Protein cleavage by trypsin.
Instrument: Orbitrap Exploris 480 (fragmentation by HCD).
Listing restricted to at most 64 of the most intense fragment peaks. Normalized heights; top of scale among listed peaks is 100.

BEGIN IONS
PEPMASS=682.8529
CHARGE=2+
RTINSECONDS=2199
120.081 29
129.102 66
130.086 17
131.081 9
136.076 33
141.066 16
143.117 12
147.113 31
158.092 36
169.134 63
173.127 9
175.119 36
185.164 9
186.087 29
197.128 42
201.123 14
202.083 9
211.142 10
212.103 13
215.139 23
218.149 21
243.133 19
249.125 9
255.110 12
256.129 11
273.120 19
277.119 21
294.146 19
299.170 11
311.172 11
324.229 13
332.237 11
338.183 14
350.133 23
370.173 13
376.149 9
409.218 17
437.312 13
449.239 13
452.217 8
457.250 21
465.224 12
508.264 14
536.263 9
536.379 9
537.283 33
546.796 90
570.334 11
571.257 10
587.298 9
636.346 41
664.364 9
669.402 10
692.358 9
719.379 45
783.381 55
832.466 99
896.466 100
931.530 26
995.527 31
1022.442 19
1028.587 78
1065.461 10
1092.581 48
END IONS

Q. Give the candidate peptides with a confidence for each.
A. ASNPVIM(+15.99)VQAYR (prob. 99%)

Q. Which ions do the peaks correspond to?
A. y7 (896.466), y7-CH4SO (832.466), y9++ (546.796), y9-CH4SO (1028.587), y6 (783.381), y9 (1092.581), y6-CH4SO (719.379), y5 (636.346), y1-NH3 (158.092), y1 (175.119), imm(Y) (136.076), y4 (537.283), y8 (995.527), y8-CH4SO (931.530), int(PVIM(+15.99)) (457.250), b3 (273.120), y3 (409.218), b2-H2O (141.066), y2 (338.183), b4 (370.173), b3-H2O (255.110), int(VQA) (299.170), int(NPV) (311.172), a2 (131.081), b5-NH3 (452.217)

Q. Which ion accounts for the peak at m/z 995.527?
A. The peak at m/z 995.527 belongs to y8, i.e. the last 8 residues (VIMVQAYR), charge 1+.

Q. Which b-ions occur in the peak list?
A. b3 and b4.

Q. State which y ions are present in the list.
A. y1, y2, y3, y4, y5, y6, y7, y8 and y9.

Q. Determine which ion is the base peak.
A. The ion y7 accounts for m/z 896.466: the last 7 residues (IMVQAYR), charge 1+.